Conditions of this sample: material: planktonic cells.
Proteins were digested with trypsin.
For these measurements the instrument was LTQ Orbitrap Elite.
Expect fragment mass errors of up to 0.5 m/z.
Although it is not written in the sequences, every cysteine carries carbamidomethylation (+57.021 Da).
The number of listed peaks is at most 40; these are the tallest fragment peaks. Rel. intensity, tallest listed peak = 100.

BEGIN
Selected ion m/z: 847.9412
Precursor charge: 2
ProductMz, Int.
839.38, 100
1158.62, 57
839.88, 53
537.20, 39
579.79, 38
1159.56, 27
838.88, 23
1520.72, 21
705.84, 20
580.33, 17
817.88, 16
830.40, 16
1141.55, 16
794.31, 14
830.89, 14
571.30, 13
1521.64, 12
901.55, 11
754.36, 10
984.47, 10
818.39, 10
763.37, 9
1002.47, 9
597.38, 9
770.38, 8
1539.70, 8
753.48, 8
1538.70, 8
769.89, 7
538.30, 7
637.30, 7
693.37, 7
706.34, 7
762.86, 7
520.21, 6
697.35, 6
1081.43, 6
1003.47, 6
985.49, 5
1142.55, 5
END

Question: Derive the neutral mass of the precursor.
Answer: 1693.868 Da; that is (m/z − 1.00728) times 2.

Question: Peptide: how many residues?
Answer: It has 15 residues.

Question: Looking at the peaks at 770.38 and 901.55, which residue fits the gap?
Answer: It works out to 131.17, which fits methionine (M) (residue mass 131.04).

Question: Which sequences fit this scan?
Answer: VANHDQEMGVAIVRR
Estimated confidence: 99%

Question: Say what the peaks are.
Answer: 520.21 b5-NH3, 537.20 b5, 538.30 b5 13C, 579.79 y10 2+, 597.38 y5-NH3, 705.84 y12 2+, 753.48 y7-NH3, 763.37 y13 2+, 770.38 y7, 794.31 b7, 839.38 p-H2O 2+, 839.88 p-NH3 2+, 901.55 y8, 1081.43 b10, 1141.55 y10-NH3, 1142.55 y10-NH3 13C, 1158.62 y10, 1159.56 y10 13C, 1520.72 b14, 1521.64 b14 13C

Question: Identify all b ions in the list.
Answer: b5, b7, b10 and b14.

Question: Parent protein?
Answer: Chaperonin GroEL (groEL, A0A1E7YW66), residues 431 to 445.

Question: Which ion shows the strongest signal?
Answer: The signal at m/z 839.38 corresponds to p-H2O 2+, namely the whole peptide after loss of water.

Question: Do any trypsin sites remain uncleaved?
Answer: Missed sites: 1, after R14.